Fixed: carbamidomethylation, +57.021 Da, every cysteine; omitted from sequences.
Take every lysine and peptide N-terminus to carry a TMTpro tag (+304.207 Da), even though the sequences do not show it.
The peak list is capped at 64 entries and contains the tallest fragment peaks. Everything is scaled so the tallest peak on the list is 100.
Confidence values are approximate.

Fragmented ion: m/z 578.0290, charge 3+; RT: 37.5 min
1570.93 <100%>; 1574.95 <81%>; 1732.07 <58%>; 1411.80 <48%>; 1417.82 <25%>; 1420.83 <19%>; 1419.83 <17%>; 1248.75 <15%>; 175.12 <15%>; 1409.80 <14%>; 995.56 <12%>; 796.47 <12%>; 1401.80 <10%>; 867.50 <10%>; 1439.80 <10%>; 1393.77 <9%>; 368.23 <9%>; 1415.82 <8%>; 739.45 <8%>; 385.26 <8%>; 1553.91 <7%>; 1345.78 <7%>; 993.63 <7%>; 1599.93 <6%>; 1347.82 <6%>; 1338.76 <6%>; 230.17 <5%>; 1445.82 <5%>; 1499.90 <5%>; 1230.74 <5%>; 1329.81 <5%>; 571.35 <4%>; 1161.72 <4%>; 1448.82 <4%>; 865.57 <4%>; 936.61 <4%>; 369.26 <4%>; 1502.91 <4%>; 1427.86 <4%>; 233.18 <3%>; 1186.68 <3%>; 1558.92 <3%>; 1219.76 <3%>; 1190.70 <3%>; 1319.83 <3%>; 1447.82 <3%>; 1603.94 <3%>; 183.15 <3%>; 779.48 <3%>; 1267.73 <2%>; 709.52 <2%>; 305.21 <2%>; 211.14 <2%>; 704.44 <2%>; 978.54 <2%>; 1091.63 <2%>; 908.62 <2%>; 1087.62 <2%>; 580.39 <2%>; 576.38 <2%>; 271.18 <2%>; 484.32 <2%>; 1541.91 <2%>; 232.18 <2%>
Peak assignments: 1732.07 [parent], 1248.75 [b7], 175.12 [y1], 995.56 [y10], 796.47 [y8], 867.50 [y9], 368.23 [y3-NH3], 739.45 [y7], 385.26 [y3], 993.63 [b4], 1347.82 [b8], 1230.74 [b7-H2O], 1329.81 [b8-H2O], 571.35 [y5], 1161.72 [b6], 865.57 [b2], 936.61 [b3], 369.26 [b1^2], 1319.83 [a8], 709.52 [a1], 305.21 [cleaved tag], 978.54 [y10-NH3], 908.62 [a3], 271.18 [y2-NH3], 484.32 [y4]
Sequence: KQAGPASVPLR
Confidence in the match: 0.99
Other possibilities: none
PTMs: only the fixed ones | Formula: C65[13C]14H136N18[15N]4O20 | Monoisotopic mass: 1731.0652 Da | Mass error: -0.0 ppm | Matched intensity: 32% | Protein: Protein disulfide-isomerase A3 (Pdia3, P11598) | Position in protein: 130-140 | Taxon: Rattus norvegicus | Precursor neutral mass: 1731.065 Da | Residues whose order the peaks leave open: P5-A6, P9-L10

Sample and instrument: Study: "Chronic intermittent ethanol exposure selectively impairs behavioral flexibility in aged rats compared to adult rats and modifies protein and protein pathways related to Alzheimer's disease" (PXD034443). Sample from Rattus norvegicus. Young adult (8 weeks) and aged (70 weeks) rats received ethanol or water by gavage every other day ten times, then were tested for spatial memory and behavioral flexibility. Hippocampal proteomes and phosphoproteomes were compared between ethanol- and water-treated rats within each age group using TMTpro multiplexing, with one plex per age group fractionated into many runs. The sample: material: hippocampus; time: aged (70 weeks old at start); tmt mix: ethanol gavage and water gavage rats; fraction: 14. Proteolytic enzyme: trypsin. Which instrument? Q Exactive HF.